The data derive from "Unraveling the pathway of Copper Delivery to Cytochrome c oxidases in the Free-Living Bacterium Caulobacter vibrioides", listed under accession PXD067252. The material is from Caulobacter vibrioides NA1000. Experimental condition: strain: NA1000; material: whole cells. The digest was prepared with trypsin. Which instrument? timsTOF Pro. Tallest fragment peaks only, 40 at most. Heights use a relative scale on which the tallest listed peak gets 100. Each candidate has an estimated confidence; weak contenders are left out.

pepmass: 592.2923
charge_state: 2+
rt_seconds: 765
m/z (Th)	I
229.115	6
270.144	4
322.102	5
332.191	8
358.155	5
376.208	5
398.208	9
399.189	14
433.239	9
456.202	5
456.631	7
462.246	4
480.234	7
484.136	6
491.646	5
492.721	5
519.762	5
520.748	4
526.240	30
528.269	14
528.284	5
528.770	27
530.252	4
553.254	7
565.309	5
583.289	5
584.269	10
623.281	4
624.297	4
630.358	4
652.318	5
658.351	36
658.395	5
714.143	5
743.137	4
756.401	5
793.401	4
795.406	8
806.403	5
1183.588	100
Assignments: y3 +QGK at 332.19, y4 +T at 433.24, y6 +PQ at 658.35, y7 +H at 795.41, y7++ at 398.21, y9++ +PY at 528.27, b5 at 526.24, parent-H2O++ at 583.29, parent at 1183.59
Rank 1: GAPYHPQTQGK, 0.90
PTMs: none
From protein: Transposase (CCNA_00660, A0A0H3C5Z2)
Residues: 233-243
Protein's organism: Caulobacter vibrioides